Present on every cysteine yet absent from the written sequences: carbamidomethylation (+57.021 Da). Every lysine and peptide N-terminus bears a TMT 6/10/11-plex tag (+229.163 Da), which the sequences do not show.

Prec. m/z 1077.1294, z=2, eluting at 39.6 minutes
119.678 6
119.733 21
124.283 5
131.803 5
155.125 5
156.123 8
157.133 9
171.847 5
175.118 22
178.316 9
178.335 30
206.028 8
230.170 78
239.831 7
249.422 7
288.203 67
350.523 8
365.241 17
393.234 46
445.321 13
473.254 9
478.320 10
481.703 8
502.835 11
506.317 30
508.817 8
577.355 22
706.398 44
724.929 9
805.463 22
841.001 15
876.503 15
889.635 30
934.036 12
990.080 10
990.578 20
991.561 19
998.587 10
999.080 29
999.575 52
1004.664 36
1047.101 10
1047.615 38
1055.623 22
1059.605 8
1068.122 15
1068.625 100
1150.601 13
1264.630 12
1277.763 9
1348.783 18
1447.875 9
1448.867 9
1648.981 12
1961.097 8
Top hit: YLAEVATGDDKKR, 99%
PTMs: only the fixed ones; Formula: C87[13C]12H164N21[15N]3O28; Error: -0.8 ppm; Intensity explained: 53%; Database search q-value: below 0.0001; Source protein: 14-3-3 protein sigma (SFN, P31947); Location: 130-142; Neutral mass: 2152.244 Da
Peaks accounted for:
* 175.12 = y1
* 230.17 = cleaved tag
* 365.24 = a1
* 393.23 = b1
* 478.32 = a2
* 506.32 = b2
* 577.36 = b3
* 706.40 = b4
* 805.46 = b5
* 876.50 = b6
* 889.64 = y3
* 990.08 = b12 2+
* 990.58 = b12 2+ M+1
* 1004.66 = y4
* 1068.12 = precursor-H2O 2+
* 1068.63 = precursor-NH3 2+
* 1264.63 = b10
* 1277.76 = y7
* 1348.78 = y8
* 1447.88 = y9
* 1448.87 = y9 M+1

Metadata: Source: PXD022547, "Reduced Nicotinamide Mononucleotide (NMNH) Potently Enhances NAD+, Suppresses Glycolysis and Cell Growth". The sample analysed here came from Homo sapiens. Conditions of this sample: material: cultured cells. Proteins were digested with trypsin. Which instrument and fragmentation? Orbitrap Fusion Lumos and HCD.